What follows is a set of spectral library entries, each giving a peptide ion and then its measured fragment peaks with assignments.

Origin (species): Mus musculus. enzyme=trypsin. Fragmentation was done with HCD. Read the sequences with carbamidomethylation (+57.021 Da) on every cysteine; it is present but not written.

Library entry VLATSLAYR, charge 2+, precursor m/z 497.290
> 120.081 (0.127)
> 123.248 (0.057)
> 129.041 (0.049)
> 136.076 (0.102) = immonium Y
> 140.232 (0.063)
> 150.063 (0.073)
> 156.838 (0.061)
> 172.761 (0.066)
> 173.210 (0.050)
> 173.432 (0.574)
> 173.451 (0.259)
> 175.118 (0.114) = y(1)
> 185.165 (0.329) = a(2)
> 187.106 (0.055)
> 213.159 (0.162) = b(2)
> 221.408 (0.056)
> 229.864 (0.063)
> 233.164 (0.088)
> 247.372 (0.065)
> 282.059 (0.062)
> 305.569 (0.068)
> 308.481 (0.061)
> 338.188 (0.073) = y(2)
> 387.997 (0.104)
> 409.221 (0.074) = y(3)
> 459.965 (0.101)
> 476.988 (0.157)
> 522.303 (0.094) = y(4)
> 609.334 (0.141) = y(5)
> 710.383 (0.262) = y(6)
> 733.377 (0.106)
> 781.423 (1.000) = y(7)
> 880.432 (0.092)
> 894.504 (0.175) = y(8)
> 939.655 (0.082)
Match confidence: 0.99

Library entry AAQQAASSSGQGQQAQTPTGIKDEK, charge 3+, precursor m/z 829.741
> 129.101 (0.084) = y(1)-H2O
> 141.317 (0.069)
> 141.330 (0.076)
> 143.081 (0.207) = b(2)
> 170.224 (0.069)
> 173.440 (0.636)
> 174.109 (0.086)
> 200.103 (0.173) = int(AQ)
> 218.884 (0.094)
> 222.427 (0.086)
> 240.097 (0.168)
> 257.123 (0.202) = int(QQ)
> 258.145 (0.180) = y(2)-H2O
> 271.140 (0.300) = b(3)
> 276.157 (0.273) = y(2)
> 311.134 (0.304)
> 328.160 (0.112) = int(AQQ)
> 353.465 (0.090)
> 365.143 (0.091)
> 381.196 (0.111)
> 382.172 (0.224) = b(4)-NH3
> 391.184 (0.144) = y(3)
> 399.197 (0.241) = b(4)
> 453.212 (0.153) = b(5)-NH3
> 470.235 (0.247) = b(5)
> 515.357 (0.251)
> 519.280 (0.322) = y(4)
> 601.044 (0.091)
> 612.350 (0.111)
> 689.389 (0.215) = y(6)
> 750.889 (0.122) = y(14) 2+
> 759.384 (0.123)
> 831.363 (0.144)
> 843.432 (0.166) = y(16) 2+
> 843.936 (0.251) = y(16) 2+ isotope
> 869.945 (0.102)
> 886.945 (0.172) = y(17) 2+
> 887.483 (1.000) = y(8)
> 921.955 (0.102) = y(18)-NH3 2+
> 930.456 (0.239) = y(18) 2+
> 965.955 (0.125)
> 973.977 (0.345) = y(19) 2+
> 988.519 (0.404) = y(9)
> 1009.499 (0.376) = y(20) 2+
> 1009.994 (0.535) = y(20) 2+ isotope
> 1025.393 (0.141)
> 1045.011 (0.361) = y(21) 2+
> 1099.554 (0.180) = y(10)-NH3
> 1100.550 (0.253)
> 1101.011 (0.153)
> 1101.526 (0.124)
> 1109.543 (0.138)
> 1187.617 (0.339) = y(11)
Match confidence: 0.99